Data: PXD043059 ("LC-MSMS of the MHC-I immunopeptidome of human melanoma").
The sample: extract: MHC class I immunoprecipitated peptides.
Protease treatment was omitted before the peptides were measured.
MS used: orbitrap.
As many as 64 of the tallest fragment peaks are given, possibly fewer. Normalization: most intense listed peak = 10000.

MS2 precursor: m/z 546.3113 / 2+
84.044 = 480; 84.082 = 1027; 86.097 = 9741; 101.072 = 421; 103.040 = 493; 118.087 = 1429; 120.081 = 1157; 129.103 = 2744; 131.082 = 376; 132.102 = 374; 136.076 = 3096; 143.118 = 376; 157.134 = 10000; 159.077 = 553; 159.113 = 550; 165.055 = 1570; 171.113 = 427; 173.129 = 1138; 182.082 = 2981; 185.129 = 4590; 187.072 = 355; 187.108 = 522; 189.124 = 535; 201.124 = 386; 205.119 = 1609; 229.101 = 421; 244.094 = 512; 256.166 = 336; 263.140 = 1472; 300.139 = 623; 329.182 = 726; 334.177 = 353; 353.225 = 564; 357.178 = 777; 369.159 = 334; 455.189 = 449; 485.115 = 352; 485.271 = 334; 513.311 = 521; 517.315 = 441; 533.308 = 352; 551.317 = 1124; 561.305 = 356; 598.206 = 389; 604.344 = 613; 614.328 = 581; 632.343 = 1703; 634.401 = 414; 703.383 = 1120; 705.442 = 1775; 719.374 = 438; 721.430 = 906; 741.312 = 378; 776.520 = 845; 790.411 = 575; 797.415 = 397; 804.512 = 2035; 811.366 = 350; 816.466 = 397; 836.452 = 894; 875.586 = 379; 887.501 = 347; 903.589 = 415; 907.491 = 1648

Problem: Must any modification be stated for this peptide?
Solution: No reportable modification.

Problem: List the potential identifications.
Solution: ALADGLKFASV (secure, 99%)

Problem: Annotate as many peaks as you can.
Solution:
mz,ion
84.082,imm(K-NH3)
86.097,imm(L/I)
118.087,y1
120.081,imm(F)
131.082,int. AS-CO
143.118,int. GL-CO
157.134,a2
159.077,int. AS
171.113,int. GL
185.129,b2
187.072,int. AD
187.108,y2-H2O
205.119,y2
244.094,int. ADG
256.166,b3
357.178,int. LADG
533.308,y5-H2O
551.317,y5
721.430,y7
816.466,b8
836.452,y8
887.501,b9
907.491,y9

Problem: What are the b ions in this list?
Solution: b2, b3, b8 and b9.

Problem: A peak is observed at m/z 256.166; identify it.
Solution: It is b3 at m/z 256.166: the first 3 residues (ALA), charge 1+.

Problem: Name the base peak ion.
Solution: It is a2 at m/z 157.134: the first 2 residues (AL), charge 1+, minus CO.